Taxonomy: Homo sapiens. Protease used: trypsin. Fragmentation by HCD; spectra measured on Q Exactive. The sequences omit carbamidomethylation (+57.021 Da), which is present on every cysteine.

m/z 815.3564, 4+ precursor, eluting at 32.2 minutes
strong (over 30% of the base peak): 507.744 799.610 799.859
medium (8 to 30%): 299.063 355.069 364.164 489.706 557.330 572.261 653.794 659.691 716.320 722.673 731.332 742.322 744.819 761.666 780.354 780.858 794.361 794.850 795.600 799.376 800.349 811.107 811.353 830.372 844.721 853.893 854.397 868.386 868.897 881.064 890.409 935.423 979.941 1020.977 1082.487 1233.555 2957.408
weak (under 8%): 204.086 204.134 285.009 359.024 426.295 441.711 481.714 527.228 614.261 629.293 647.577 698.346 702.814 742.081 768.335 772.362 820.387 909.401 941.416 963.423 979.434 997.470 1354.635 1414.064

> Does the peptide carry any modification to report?
Yes: oxidation on M16.

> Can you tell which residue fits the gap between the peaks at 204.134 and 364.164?
The spacing of 160.030 matches cysteine (C) with carbamidomethylation, whose residue mass is 160.031.

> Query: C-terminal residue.
K, lysine.

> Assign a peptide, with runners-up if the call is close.
LRRECPSDECGAGVFM[Oxidation]ASHFDRHYCGK
Confidence: 0.99

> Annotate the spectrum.
204.13 [y_2], 364.16 [y_3], 426.30 [b_3], 441.71 [b_7-NH3^2], 507.74 [b_8^2], 527.23 [y_4], 572.26 [b_9^2], 653.79 [y_10^2], 698.35 [b_5-NH3], 716.32 [b_12^2], 744.82 [b_13^2], 794.36 [b_14^2], 811.11 [prec-NH3^4], 811.35 [prec-NH3^4 isotope], 820.39 [y_6], 935.42 [y_7], 941.42 [b_16^2], 997.47 [b_8-NH3], 1082.49 [y_8]